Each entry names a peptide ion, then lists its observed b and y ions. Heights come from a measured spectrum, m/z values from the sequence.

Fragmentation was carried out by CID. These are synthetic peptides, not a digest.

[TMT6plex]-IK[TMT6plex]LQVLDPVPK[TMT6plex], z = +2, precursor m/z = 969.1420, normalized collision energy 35
	376.276[50] y(1)
	473.328[660] y(2)
	572.397[10] y(3)
	634.921[80] b(7)(2+)
	669.450[580] y(4)
	700.512[40] b(2)
	732.981[20] b(9)(2+)
	784.477[40] y(5)
	798.018[20] y(10)(2+)
	813.596[40] b(3)
	897.561[20] y(6)
	941.655[60] b(4)
	996.629[10] y(7)
	1040.723[70] b(5)
	1153.807[70] b(6)
	1237.772[10] y(9)
	1268.834[1000] b(7)
	1464.955[190] b(9)

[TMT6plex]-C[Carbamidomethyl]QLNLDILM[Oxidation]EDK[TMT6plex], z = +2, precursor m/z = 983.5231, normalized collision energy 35
	376.276[1000] y(1)
	390.201[143] b(1)
	491.303[286] y(2)
	518.259[286] b(2)
	620.345[143] y(3)
	631.344[286] b(3)
	745.386[428] b(4)
	767.381[143] y(4)
	858.471[428] b(5)
	880.465[286] y(5)
	973.497[571] b(6)
	993.549[428] y(6)
	1086.582[571] b(7)
	1108.576[286] y(7)
	1199.666[428] b(8)
	1335.703[143] y(9)
	1590.771[571] b(11)

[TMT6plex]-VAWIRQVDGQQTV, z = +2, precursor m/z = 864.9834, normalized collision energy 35
	329.239[110] b(1)
	347.193[10] y(3)
	400.276[90] b(2)
	475.251[10] y(4)
	492.303[30] b(6)(2+)
	515.767[10] y(9)(2+)
	532.273[20] y(5)
	541.837[60] b(7)(2+)
	586.355[150] b(3)
	599.351[1000] b(8)(2+)
	627.861[40] b(9)(2+)
	647.299[20] y(6)
	665.349[10] y(11)(2+)
	691.891[180] b(10)(2+)
	699.439[140] b(4)
	700.868[140] y(12)(2+)
	746.368[30] y(7)
	755.920[710] b(11)(2+)
	806.444[430] b(12)(2+)
	855.540[120] b(5)
	983.599[40] b(6)
	1030.528[100] y(9)
	1082.667[90] b(7)
	1143.612[80] y(10)
	1197.694[260] b(8)
	1254.716[30] b(9)
	1329.691[80] y(11)
	1382.774[90] b(10)
	1400.728[170] y(12)
	1510.833[20] b(11)

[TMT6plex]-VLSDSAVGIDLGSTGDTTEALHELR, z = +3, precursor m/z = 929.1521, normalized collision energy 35
	288.203[62] y(2)
	329.239[42] b(1)
	417.246[104] y(3)
	442.323[83] b(2)
	484.762[21] y(8)(2+)
	529.355[42] b(3)
	535.285[146] y(9)(2+)
	554.305[313] y(4)
	592.799[42] y(10)(2+)
	621.310[83] y(11)(2+)
	644.382[208] b(4)
	667.389[146] y(5)
	671.833[146] y(12)(2+)
	715.350[104] y(13)(2+)
	731.414[104] b(5)
	738.426[271] y(6)
	743.860[208] y(14)(2+)
	800.402[354] y(15)(2+)
	802.451[479] b(6)
	857.916[250] y(16)(2+)
	867.468[271] y(7)
	901.519[1000] b(7)
	914.458[417] y(17)(2+)
	942.969[83] y(18)(2+)
	958.541[479] b(8)
	968.516[188] y(8)
	992.503[62] y(19)(2+)
	1028.021[42] y(20)(2+)
	1069.564[188] y(9)
	1071.625[542] b(9)
	1172.567[104] y(23)(2+)
	1184.591[292] y(10)
	1186.652[479] b(10)
	1229.109[125] y(24)(2+)
	1241.612[458] y(11)
	1249.627[333] b(23)(2+)
	1299.736[229] b(11)
	1306.169[271] b(24)(2+)
	1342.660[208] y(12)
	1356.757[167] b(12)
	1429.692[104] y(13)
	1443.789[62] b(13)
	1486.713[375] y(14)
	1599.797[42] y(15)
	1714.824[62] y(16)
	1716.885[104] b(16)

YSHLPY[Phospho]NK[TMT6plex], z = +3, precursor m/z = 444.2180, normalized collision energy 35
	245.663[40] y(2)(2+)
	251.103[60] b(2)
	299.653[50] b(5)(2+)
	367.178[80] y(3)(2+)
	376.276[500] y(1)
	388.162[120] b(3)
	415.704[1000] y(4)(2+)
	421.168[810] b(6)(2+)
	472.246[180] y(5)(2+)
	478.189[380] b(7)(2+)
	490.319[610] y(2)
	501.246[290] b(4)
	540.776[180] y(6)(2+)
	584.292[420] y(7)(2+)
	598.298[120] b(5)
	733.348[40] y(3)
	830.401[40] y(4)
	841.328[50] b(6)

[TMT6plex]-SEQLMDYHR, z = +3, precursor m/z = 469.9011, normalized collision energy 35
	156.593[20] y(2)(2+)
	175.119[200] y(1)
	238.124[110] y(3)(2+)
	295.638[120] y(4)(2+)
	312.178[150] y(2)
	317.202[30] b(1)
	361.158[300] y(5)(2+)
	417.700[260] y(6)(2+)
	446.245[280] b(2)
	475.241[160] y(3)
	481.729[50] y(7)(2+)
	546.251[20] y(8)(2+)
	574.303[950] b(3)
	590.268[1000] y(4)
	617.292[310] b(8)(2+)
	687.387[780] b(4)
	721.309[590] y(5)
	818.428[50] b(5)
	834.393[80] y(6)
	933.455[80] b(6)
	1096.518[20] b(7)

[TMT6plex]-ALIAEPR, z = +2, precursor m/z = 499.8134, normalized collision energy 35
	175.119[60] y(1)
	272.172[680] y(2)
	301.207[30] b(1)
	414.291[60] b(2)
	472.251[10] y(4)
	527.375[70] b(3)
	585.336[20] y(5)
	598.413[110] b(4)
	698.420[40] y(6)
	727.455[1000] b(5)

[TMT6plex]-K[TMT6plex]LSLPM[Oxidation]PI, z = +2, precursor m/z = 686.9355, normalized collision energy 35
	229.155[91] y(2)
	450.818[91] b(4)(2+)
	473.243[182] y(4)
	499.344[91] b(5)(2+)
	572.862[1000] b(6)(2+)
	587.428[91] b(1)
	621.388[45] b(7)(2+)
	700.512[45] b(2)
	787.544[91] b(3)
	900.628[727] b(4)
	1144.716[182] b(6)

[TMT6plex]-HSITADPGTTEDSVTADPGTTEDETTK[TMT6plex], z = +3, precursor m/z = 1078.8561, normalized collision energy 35
	367.229[10] b(1)
	376.276[20] y(1)
	454.261[10] b(2)
	477.323[40] y(2)
	567.345[40] b(3)
	578.371[50] y(3)
	654.330[280] y(10)(2+)
	668.393[30] b(4)
	670.338[60] b(11)(2+)
	707.414[60] y(4)
	711.844[40] y(11)(2+)
	727.852[120] b(12)(2+)
	739.430[70] b(5)
	771.368[110] b(13)(2+)
	797.886[70] y(13)(2+)
	820.902[90] b(14)(2+)
	822.441[110] y(5)
	847.420[10] y(14)(2+)
	854.457[1000] b(6)
	871.426[120] b(15)(2+)
	906.944[70] b(16)(2+)
	951.483[80] y(6)
	964.458[800] b(17)(2+)
	1008.531[20] b(8)
	1012.984[30] b(18)(2+)
	1041.495[20] b(19)(2+)
	1052.531[100] y(7)
	1092.019[30] b(20)(2+)
	1109.579[30] b(9)
	1153.579[60] y(8)
	1191.056[370] y(21)(2+)
	1207.064[20] b(22)(2+)
	1210.627[90] b(10)
	1264.577[20] b(23)(2+)
	1307.653[900] y(10)
	1329.099[30] b(24)(2+)
	1339.669[20] b(11)
	1379.622[20] b(25)(2+)
	1422.680[260] y(11)
	1430.146[10] b(26)(2+)
	1454.696[30] b(12)
	1493.717[80] y(12)
	1541.728[10] b(13)
	1594.765[130] y(13)
	1640.797[40] b(14)
	1780.865[10] y(15)
	1812.881[20] b(16)
	1927.908[100] b(17)

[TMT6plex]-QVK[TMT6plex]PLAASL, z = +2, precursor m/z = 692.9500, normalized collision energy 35
	358.229[160] b(1)
	456.308[40] b(4)(2+)
	457.297[130] b(2)
	474.292[10] y(5)
	512.850[530] b(5)(2+)
	548.368[1000] b(6)(2+)
	571.345[90] y(6)
	583.887[610] b(7)(2+)
	627.403[410] b(8)(2+)
	814.555[220] b(3)
	928.603[130] y(7)
	1024.692[30] b(5)
	1027.671[110] y(8)
	1095.729[30] b(6)
	1166.766[10] b(7)

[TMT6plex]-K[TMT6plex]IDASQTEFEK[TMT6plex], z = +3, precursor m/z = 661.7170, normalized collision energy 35
	294.218[20] b(1)(2+)
	350.760[30] b(2)(2+)
	376.276[150] y(1)
	408.273[1000] b(3)(2+)
	443.792[70] b(4)(2+)
	487.308[130] b(5)(2+)
	505.318[160] y(2)
	551.337[350] b(6)(2+)
	587.428[60] b(1)
	601.861[230] b(7)(2+)
	666.382[100] b(8)(2+)
	739.916[110] b(9)(2+)
	781.429[160] y(4)
	804.438[140] b(10)(2+)
	815.539[50] b(3)
	882.477[180] y(5)
	886.576[20] b(4)
	973.608[30] b(5)
	1010.536[20] y(6)
	1097.568[30] y(7)
	1101.667[20] b(6)
	1168.605[190] y(8)

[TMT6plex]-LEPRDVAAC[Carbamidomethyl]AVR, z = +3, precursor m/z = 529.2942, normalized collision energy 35
	175.119[20] y(1)
	343.254[30] b(1)
	345.224[10] y(3)
	363.229[20] b(4)(2+)
	420.742[50] b(5)(2+)
	472.297[700] b(2)
	505.255[20] y(4)
	509.267[20] y(9)(2+)
	541.314[10] b(8)(2+)
	557.793[1000] y(10)(2+)
	576.292[40] y(5)
	621.329[20] b(9)(2+)
	622.314[10] y(11)(2+)
	647.329[30] y(6)
	656.848[80] b(10)(2+)
	706.382[80] b(11)(2+)
	746.398[30] y(7)
	861.425[20] y(8)

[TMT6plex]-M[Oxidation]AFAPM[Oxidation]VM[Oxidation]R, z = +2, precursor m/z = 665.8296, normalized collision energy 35
	377.206[1000] b(1)
	448.243[500] b(2)
	595.311[1000] b(3)
	736.348[500] y(6)
	883.416[500] y(7)
	954.454[1000] y(8)

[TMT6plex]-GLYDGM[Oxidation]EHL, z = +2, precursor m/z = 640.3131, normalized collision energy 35
	269.161[140] y(2)
	287.192[20] b(1)
	398.203[30] y(3)
	400.276[30] b(2)
	497.221[30] y(8)(2+)
	545.239[10] y(4)
	563.339[50] b(3)
	574.766[1000] b(8)(2+)
	602.260[430] y(5)
	678.366[650] b(4)
	717.287[20] y(6)
	735.387[40] b(5)
	880.351[30] y(7)
	882.423[110] b(6)
	993.435[40] y(8)
	1011.465[390] b(7)